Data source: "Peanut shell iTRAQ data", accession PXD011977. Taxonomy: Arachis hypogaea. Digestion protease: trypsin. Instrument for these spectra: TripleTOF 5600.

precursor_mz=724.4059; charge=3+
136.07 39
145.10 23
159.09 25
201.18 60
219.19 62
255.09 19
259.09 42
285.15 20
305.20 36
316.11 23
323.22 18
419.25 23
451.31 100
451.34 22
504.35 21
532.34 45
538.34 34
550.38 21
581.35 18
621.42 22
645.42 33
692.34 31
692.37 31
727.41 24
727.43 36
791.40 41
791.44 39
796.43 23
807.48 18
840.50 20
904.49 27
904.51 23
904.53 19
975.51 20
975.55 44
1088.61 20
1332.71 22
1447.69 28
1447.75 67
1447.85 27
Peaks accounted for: y1 (451.31), y3 (727.43), b4 (692.34), b6 (904.51), b7 (975.55), b8 (1088.61)
Call: (itraq8)-SN(deam)GQVLAINEIFEK(itraq8)
Match probability: 0.55
Precursor neutral mass: 2170.196 Da